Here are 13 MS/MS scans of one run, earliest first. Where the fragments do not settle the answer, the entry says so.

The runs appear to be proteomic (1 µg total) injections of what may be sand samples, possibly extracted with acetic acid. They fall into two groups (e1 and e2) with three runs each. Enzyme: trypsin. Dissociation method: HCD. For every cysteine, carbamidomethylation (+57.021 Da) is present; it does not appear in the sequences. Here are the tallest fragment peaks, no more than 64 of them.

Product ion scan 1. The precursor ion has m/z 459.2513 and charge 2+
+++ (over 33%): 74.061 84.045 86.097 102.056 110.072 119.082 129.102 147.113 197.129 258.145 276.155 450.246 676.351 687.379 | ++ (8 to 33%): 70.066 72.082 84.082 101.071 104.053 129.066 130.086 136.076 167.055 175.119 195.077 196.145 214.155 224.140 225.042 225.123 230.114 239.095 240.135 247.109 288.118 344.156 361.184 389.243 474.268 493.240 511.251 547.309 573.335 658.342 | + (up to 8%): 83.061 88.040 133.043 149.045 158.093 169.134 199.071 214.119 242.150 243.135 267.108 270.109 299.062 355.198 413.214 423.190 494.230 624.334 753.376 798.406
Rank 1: QIESAIEK 0.98
Intensity explained: 51%; Measured neutral mass: 916.488 Da
Labelled peaks: [(84.045, "immonium E-H2O"), (84.082, "immonium K-NH3"), (86.097, "immonium L/I"), (101.071, "a1"), (102.056, "immonium E"), (129.102, "y1-H2O"), (130.086, "y1-NH3"), (147.113, "y1"), (214.155, "a2"), (224.140, "b2-H2O"), (225.123, "b2-NH3"), (242.150, "b2"), (258.145, "y2-H2O"), (270.109, "int(ESA-H2O)"), (276.155, "y2"), (288.118, "int(ESA)"), (389.243, "y3"), (450.246, "prec-H2O^2+"), (511.251, "b5-H2O"), (547.309, "y5"), (624.334, "b6-H2O"), (658.342, "y6-H2O"), (676.351, "y6"), (753.376, "b7-H2O")]

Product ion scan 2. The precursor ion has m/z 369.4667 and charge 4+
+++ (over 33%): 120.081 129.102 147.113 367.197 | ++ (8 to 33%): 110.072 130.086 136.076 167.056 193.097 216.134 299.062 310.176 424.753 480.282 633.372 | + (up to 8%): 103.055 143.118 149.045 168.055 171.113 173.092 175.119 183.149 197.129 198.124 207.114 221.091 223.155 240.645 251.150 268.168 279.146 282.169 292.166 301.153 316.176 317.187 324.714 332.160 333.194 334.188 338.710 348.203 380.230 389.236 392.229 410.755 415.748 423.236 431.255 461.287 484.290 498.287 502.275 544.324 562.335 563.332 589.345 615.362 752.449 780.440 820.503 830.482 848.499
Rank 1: SKPIHLTAFLGYK 0.99
Intensity explained: 84%; Measured neutral mass: 1473.838 Da
Labelled peaks: [(110.072, "immonium H"), (120.081, "immonium F"), (129.102, "y1-H2O"), (130.086, "y1-NH3"), (136.076, "immonium Y"), (143.118, "int(LG-CO)"), (147.113, "y1"), (171.113, "int(LG)"), (173.092, "int(TA)"), (193.097, "int(GY-CO)"), (198.124, "b2-H2O"), (216.134, "b2"), (221.091, "int(GY)"), (223.155, "int(IH-CO)"), (240.645, "y4^2+"), (251.150, "int(IH)"), (282.169, "b5^2+"), (292.166, "y2-H2O"), (310.176, "y2"), (338.710, "b6^2+"), (348.203, "int(PIH)"), (367.197, "y3"), (380.230, "b7-H2O^2+"), (389.236, "b7^2+"), (415.748, "b8-H2O^2+"), (423.236, "int(HLTA)"), (424.753, "b8^2+"), (461.287, "int(PIHL)"), (480.282, "y4"), (498.287, "b9^2+"), (562.335, "int(PIHLT)"), (563.332, "b5"), (633.372, "int(PIHLTA)"), (820.503, "a8"), (830.482, "b8-H2O"), (848.499, "b8")]

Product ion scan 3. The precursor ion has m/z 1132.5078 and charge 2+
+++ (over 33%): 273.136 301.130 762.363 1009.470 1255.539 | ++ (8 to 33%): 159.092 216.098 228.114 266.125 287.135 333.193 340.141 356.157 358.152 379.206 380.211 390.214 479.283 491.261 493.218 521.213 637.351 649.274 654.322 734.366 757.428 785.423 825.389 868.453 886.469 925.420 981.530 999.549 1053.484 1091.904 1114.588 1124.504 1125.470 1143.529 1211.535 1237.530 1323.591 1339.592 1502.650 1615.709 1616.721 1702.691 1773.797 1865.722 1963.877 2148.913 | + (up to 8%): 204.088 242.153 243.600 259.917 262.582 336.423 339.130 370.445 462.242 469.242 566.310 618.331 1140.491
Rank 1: HYGYQLYQSDPSGNYTGWK 0.99
Intensity explained: 63%; Measured neutral mass: 2263.001 Da
Labelled peaks: [(159.092, "immonium W"), (216.098, "int(QS)"), (273.136, "a2"), (301.130, "b2"), (333.193, "y2"), (340.141, "b3-H2O"), (356.157, "int(PSGN)"), (358.152, "b3"), (390.214, "y3"), (491.261, "y4"), (493.218, "a4"), (521.213, "b4"), (649.274, "b5"), (654.322, "y5"), (734.366, "a6"), (762.363, "b6"), (825.389, "y7"), (925.420, "b7"), (1009.470, "y9"), (1053.484, "b8"), (1124.504, "y10"), (1211.535, "y11"), (1237.530, "b10-H2O"), (1255.539, "b10"), (1339.592, "y12"), (1502.650, "y13"), (1963.877, "y17")]

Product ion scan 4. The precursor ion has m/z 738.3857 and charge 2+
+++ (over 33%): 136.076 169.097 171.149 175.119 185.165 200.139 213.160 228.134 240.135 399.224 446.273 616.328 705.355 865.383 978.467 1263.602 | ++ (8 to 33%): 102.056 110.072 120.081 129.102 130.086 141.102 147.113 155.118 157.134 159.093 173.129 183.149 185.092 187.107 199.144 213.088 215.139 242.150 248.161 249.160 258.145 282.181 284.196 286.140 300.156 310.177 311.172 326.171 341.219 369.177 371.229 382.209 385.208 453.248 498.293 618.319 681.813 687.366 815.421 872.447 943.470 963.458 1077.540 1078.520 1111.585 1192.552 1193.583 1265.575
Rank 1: VLADVICSGDGTLR 0.90
Intensity explained: 41%; Measured neutral mass: 1474.757 Da
Labelled peaks: [(175.119, "y1"), (185.165, "a2"), (213.160, "b2"), (284.196, "b3"), (286.140, "int(ADV)"), (300.156, "int(LAD)"), (371.229, "a4"), (399.224, "b4"), (446.273, "y4"), (498.293, "b5"), (618.319, "y6"), (705.355, "y7"), (865.383, "y8"), (978.467, "y9"), (1077.540, "y10"), (1192.552, "y11"), (1263.602, "y12")]

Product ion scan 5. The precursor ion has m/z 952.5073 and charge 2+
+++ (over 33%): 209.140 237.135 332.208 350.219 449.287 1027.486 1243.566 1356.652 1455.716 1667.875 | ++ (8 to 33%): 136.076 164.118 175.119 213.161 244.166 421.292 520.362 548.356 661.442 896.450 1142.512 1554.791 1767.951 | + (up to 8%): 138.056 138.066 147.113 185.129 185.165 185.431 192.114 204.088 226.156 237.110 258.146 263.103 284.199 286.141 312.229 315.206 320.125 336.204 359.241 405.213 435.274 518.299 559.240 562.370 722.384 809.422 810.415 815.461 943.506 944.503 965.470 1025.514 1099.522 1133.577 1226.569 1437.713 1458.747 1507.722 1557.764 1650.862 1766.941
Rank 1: HVLVVLTDMSSYAEALR 0.99
Intensity explained: 83%; Measured neutral mass: 1903.000 Da
Labelled peaks: [(136.076, "immonium Y"), (175.119, "y1"), (185.129, "int(AL)"), (185.165, "int(VL-CO)"), (209.140, "a2"), (213.161, "int(VL)"), (237.135, "b2"), (312.229, "int(VLV)"), (332.208, "b3-H2O"), (350.219, "b3"), (359.241, "y3"), (421.292, "a4"), (449.287, "b4"), (520.362, "a5"), (548.356, "b5"), (661.442, "b6"), (722.384, "y6"), (809.422, "y7"), (896.450, "y8"), (943.506, "prec-H2O^2+"), (1027.486, "y9"), (1142.512, "y10"), (1243.566, "y11"), (1356.652, "y12"), (1437.713, "y13-H2O"), (1455.716, "y13"), (1554.791, "y14"), (1667.875, "y15"), (1766.941, "y16"), (1767.951, "y16 iso1")]

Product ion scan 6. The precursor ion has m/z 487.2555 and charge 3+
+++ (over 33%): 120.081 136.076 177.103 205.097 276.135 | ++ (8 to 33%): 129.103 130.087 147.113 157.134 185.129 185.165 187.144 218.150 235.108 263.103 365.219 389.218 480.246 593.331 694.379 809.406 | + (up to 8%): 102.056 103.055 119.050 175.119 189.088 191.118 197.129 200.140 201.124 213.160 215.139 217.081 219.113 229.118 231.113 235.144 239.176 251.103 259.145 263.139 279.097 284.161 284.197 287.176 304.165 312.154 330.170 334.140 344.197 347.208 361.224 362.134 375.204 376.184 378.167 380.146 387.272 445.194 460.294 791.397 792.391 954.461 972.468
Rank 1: GFALVYDTIDFAK 0.99
Intensity explained: 93%; Measured neutral mass: 1458.745 Da
Labelled peaks: [(120.081, "immonium F"), (129.103, "y1-H2O"), (130.087, "y1-NH3"), (136.076, "immonium Y"), (147.113, "y1"), (157.134, "int(AL-CO)"), (177.103, "a2"), (185.129, "int(AL)"), (185.165, "int(LV-CO)"), (187.144, "int(TI-CO)"), (189.088, "int(DT-CO)"), (191.118, "int(FA-CO)"), (197.129, "int(TI-H2O)"), (200.140, "y2-H2O"), (201.124, "y2-NH3"), (205.097, "b2"), (213.160, "int(LV)"), (215.139, "int(TI)"), (217.081, "int(DT)"), (218.150, "y2"), (219.113, "int(FA)"), (229.118, "int(ID)"), (235.108, "int(DF-CO)"), (235.144, "int(VY-CO)"), (251.103, "int(YD-CO)"), (263.103, "int(DF)"), (263.139, "int(VY)"), (276.135, "b3"), (279.097, "int(YD)"), (284.197, "int(ALV)"), (334.140, "int(DFA)"), (347.208, "y3-H2O"), (361.224, "a4"), (362.134, "int(YDT-H2O)"), (365.219, "y3"), (376.184, "int(IDF)"), (378.167, "int(VYD)"), (380.146, "int(YDT)"), (389.218, "b4"), (445.194, "int(DTID)"), (480.246, "y4"), (593.331, "y5"), (694.379, "y6"), (791.397, "y7-H2O"), (809.406, "y7"), (954.461, "y8-H2O"), (972.468, "y8")]

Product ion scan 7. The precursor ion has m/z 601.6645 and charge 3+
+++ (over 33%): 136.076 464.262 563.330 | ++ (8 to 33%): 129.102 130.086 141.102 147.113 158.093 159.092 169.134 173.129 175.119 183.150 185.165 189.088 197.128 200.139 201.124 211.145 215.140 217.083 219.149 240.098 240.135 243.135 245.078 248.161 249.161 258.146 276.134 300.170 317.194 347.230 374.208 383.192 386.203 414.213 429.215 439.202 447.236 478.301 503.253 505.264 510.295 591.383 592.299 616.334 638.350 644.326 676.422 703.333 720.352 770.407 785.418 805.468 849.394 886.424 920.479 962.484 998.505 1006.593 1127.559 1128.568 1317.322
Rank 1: LPIYEPGLDEIVFAAR 0.99
Intensity explained: 44%; Measured neutral mass: 1801.972 Da
Labelled peaks: [(136.076, "immonium Y"), (158.093, "y1-NH3"), (175.119, "y1"), (183.150, "a2"), (211.145, "b2"), (300.170, "y3-NH3"), (317.194, "y3"), (374.208, "int(PIY)"), (383.192, "int(PGLD)"), (447.236, "y4-NH3"), (464.262, "y4"), (503.253, "int(PIYE)"), (563.330, "y5"), (616.334, "b5"), (676.422, "y6"), (770.407, "b7"), (805.468, "y7"), (920.479, "y8"), (998.505, "b9"), (1127.559, "b10"), (1128.568, "b10 iso1")]
Likely interfering peptide: IWNLENDMFQYVTK/3 at m/z 600.96, with y1 147.113, y2 248.161, y3 347.230, b3 414.213, y4 510.295, y5 638.350, y6 785.418

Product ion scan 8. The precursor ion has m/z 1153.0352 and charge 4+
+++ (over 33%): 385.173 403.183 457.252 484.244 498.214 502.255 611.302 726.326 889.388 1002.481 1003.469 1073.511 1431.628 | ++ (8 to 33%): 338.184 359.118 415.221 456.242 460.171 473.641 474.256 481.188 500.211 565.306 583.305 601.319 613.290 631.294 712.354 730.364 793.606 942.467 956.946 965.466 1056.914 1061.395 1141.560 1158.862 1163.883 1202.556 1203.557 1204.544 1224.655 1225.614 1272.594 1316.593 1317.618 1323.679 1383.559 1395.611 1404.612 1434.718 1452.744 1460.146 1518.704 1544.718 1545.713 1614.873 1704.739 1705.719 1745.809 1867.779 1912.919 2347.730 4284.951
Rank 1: VSDTVVEPYNATLSVHQLVENTDETYCIDNEALYDICYR 0.90
Intensity explained: 62%; Measured neutral mass: 4608.112 Da
Labelled peaks: [(338.184, "y2"), (359.118, "int(DNE)"), (385.173, "b4-H2O"), (403.183, "b4"), (415.221, "int(DTVV)"), (460.171, "int(ENTD)"), (474.256, "a5"), (481.188, "y3-NH3"), (484.244, "b5-H2O"), (498.214, "y3"), (502.255, "b5"), (583.305, "b6-H2O"), (601.319, "b6"), (611.302, "y4"), (712.354, "b7-H2O"), (726.326, "y5"), (730.364, "b7"), (889.388, "y6"), (1002.481, "y7"), (1073.511, "y8"), (1202.556, "y9"), (1203.557, "y9 iso1"), (1316.593, "y10"), (1431.628, "y11"), (1544.718, "y12"), (1704.739, "y13")]

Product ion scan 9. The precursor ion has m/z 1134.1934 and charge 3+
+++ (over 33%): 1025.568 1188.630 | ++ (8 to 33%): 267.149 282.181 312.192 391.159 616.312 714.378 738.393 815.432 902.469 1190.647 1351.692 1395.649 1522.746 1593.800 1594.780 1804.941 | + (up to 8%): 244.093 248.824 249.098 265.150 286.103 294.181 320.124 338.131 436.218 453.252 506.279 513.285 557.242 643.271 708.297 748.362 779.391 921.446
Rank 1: FFDGATSFEYSDTEPIAGNYYPITSFGYIK 0.90
Intensity explained: 71%; Measured neutral mass: 3399.558 Da
Labelled peaks: [(244.093, "int(DGA)"), (267.149, "a2"), (282.181, "int(PIA)"), (294.181, "int(PIT-H2O)"), (312.192, "int(PIT)"), (320.124, "int(FDG)"), (391.159, "int(FDGA)"), (513.285, "y9^2+"), (616.312, "int(PIAGNY)"), (708.297, "b7-H2O"), (714.378, "y6"), (815.432, "y7"), (902.469, "y16^2+"), (1025.568, "y9"), (1188.630, "y10"), (1351.692, "y11"), (1522.746, "y13"), (1593.800, "y14")]

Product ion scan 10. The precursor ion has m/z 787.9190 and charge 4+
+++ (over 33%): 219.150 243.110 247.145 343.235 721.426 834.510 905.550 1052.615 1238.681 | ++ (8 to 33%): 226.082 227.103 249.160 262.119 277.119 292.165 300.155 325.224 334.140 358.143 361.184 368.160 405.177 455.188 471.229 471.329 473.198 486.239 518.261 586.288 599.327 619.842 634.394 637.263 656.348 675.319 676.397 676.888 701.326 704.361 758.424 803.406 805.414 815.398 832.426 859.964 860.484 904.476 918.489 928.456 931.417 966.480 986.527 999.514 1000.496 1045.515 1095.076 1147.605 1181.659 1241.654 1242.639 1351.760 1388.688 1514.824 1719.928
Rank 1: VFNQTEIKPEMIGFYLGEFAISYKPVK 0.99
Intensity explained: 72%; Measured neutral mass: 3147.647 Da
Labelled peaks: [(219.150, "a2"), (227.103, "int(PE)"), (243.110, "int(NQ)"), (247.145, "b2"), (262.119, "int(FN)"), (277.119, "int(EF)"), (292.165, "int(YK)"), (300.155, "int(LGE)"), (325.224, "y3-H2O"), (334.140, "int(GEF)"), (343.235, "y3"), (358.143, "int(PEM)"), (361.184, "b3"), (368.160, "int(GFY)"), (405.177, "int(GEFA)"), (471.229, "int(PEMI)"), (471.329, "y4"), (473.198, "int(NQTE)"), (486.239, "int(KPEM)"), (619.842, "y11^2+"), (634.394, "y5"), (675.319, "int(PEMIGF)"), (701.326, "b6-H2O"), (721.426, "y6"), (815.398, "b7-NH3"), (832.426, "b7"), (834.510, "y7"), (859.964, "y15^2+"), (905.550, "y8"), (1052.615, "y9"), (1095.076, "y19^2+"), (1181.659, "y10"), (1238.681, "y11"), (1351.760, "y12"), (1514.824, "y13")]

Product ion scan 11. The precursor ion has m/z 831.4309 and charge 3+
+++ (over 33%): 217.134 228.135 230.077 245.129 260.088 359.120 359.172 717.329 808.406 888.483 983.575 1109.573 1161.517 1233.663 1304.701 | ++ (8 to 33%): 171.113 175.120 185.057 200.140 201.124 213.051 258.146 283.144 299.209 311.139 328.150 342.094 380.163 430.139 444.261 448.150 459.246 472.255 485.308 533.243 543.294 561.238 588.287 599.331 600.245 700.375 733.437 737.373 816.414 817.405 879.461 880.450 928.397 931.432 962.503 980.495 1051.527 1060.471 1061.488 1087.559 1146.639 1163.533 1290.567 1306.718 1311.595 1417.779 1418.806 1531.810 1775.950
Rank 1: SGDMGLGVPFNLASYGLLTHMIAK 0.99
Intensity explained: 46%; Measured neutral mass: 2491.271 Da
Labelled peaks: [(200.140, "y2-H2O"), (201.124, "y2-NH3"), (228.135, "int(GLG)"), (260.088, "b3"), (359.172, "int(PFN)"), (430.139, "b5-H2O"), (444.261, "y4-H2O"), (448.150, "b5"), (472.255, "int(PFNL)"), (533.243, "a6"), (543.294, "int(PFNLA)"), (561.238, "b6"), (599.331, "y5"), (600.245, "b7-H2O"), (700.375, "y6"), (717.329, "b8"), (879.461, "y16-H2O^2+"), (888.483, "y16^2+"), (983.575, "y9"), (1146.639, "y10"), (1233.663, "y11"), (1304.701, "y12"), (1417.779, "y13"), (1531.810, "y14"), (1775.950, "y16")]
Likely interfering peptide: DNEFMTADNYETEDVEEFHR/3 at m/z 831.01, with y1 175.120, b2 230.077, b3 359.120, y3 459.246, y4 588.287, y7 931.432, y8 1060.471, y9 1161.517, y10 1290.567

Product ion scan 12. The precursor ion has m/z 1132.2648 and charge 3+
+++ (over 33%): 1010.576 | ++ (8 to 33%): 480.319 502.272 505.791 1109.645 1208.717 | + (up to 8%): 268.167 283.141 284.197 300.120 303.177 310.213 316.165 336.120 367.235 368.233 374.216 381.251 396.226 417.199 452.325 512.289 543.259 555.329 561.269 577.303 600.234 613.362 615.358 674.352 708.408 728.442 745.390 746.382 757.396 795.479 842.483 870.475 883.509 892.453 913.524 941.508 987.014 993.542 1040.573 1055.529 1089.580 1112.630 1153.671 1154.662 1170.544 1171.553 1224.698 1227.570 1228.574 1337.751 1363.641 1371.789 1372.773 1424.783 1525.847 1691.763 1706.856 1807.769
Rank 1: LGIPVPAFSSALAFYDGYTSEVVPANLLQAQR 0.99
Intensity explained: 80%; Measured neutral mass: 3393.773 Da
Labelled peaks: [(268.167, "int(GIP)"), (283.141, "int(PAN)"), (284.197, "b3"), (303.177, "y2"), (310.213, "int(IPV)"), (316.165, "int(PAF)"), (336.120, "int(YDG)"), (367.235, "int(GIPV)"), (374.216, "y3"), (381.251, "b4"), (396.226, "int(PANL)"), (417.199, "int(TSEV)"), (452.325, "a5"), (480.319, "b5"), (502.272, "y4"), (505.791, "y9^2+"), (512.289, "int(PVPAF)"), (555.329, "y10^2+"), (561.269, "int(PAFSSA)"), (615.358, "y5"), (728.442, "y6"), (795.479, "b8"), (842.483, "y7"), (913.524, "y8"), (993.542, "y9-NH3"), (1010.576, "y9"), (1040.573, "b11"), (1109.645, "y10"), (1153.671, "b12"), (1208.717, "y11"), (1224.698, "b13"), (1337.751, "y12"), (1371.789, "b14"), (1424.783, "y13"), (1525.847, "y14"), (1706.856, "b17")]

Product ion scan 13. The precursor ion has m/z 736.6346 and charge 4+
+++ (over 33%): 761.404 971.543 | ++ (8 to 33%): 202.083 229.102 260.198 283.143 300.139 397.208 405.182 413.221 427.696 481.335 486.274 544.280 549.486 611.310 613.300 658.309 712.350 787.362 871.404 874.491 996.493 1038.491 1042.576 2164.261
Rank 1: AFADALESIPMALAENSGLAPIDALSDLK 0.60
Measured neutral mass: 2942.509 Da
Labelled peaks: [(202.083, "int(NS)"), (229.102, "int(PM)"), (260.198, "y2"), (300.139, "int(PMA)"), (397.208, "int(APID)"), (405.182, "b4"), (413.221, "int(IPMA)"), (486.274, "y9^2+"), (613.300, "int(PMALAE)"), (761.404, "y7"), (787.362, "b8-H2O"), (874.491, "y8"), (971.543, "y9"), (1042.576, "y10")]